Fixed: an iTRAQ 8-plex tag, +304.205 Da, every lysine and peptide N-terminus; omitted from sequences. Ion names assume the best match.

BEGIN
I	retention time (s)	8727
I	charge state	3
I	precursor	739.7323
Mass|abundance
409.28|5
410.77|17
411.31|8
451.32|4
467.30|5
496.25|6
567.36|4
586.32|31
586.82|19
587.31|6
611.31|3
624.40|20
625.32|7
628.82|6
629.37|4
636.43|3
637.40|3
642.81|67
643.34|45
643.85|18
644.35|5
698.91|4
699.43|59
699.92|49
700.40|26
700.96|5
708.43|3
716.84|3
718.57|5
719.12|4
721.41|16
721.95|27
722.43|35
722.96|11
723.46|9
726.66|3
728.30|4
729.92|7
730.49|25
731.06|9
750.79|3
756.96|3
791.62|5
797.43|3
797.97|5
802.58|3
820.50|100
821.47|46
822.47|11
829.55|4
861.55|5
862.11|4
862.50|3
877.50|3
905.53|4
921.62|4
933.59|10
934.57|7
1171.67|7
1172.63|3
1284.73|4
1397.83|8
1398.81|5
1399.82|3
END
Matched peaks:
820.50 → y8
642.81 → b8²⁺
699.43 → b9²⁺
821.47 → y8 iso1
586.32 → b7²⁺
730.49 → b4-H2O
624.40 → y6
410.77 → y8²⁺
933.59 → y9
723.46 → y7
1397.83 → b9
625.32 → y6 iso1
1171.67 → b7
934.57 → y9 iso1
496.25 → y4
467.30 → y9²⁺
1398.81 → b9 iso1
861.55 → b13²⁺
409.28 → y3
1284.73 → b8
567.36 → y5
1172.63 → b7 iso1
877.50 → b5
Call: LAMQEFM(+15.99)ILPVGASSFR - 0.50; LAM(+15.99)QEFMILPVGASSFR - 0.50
Observed mass: 2216.175 Da

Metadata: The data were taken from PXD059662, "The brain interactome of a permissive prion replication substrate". Derived from Mus musculus. Sample details: material: brain; treatment: in vivo formaldehyde crosslinking (transcardiac perfusion); extract: anti-PrP immunoprecipitation eluate (HuM-D18 Fab), tryptic peptides. Cleaved with trypsin. Acquired on Orbitrap Fusion with CID. Fragment tolerance: 0.5 m/z.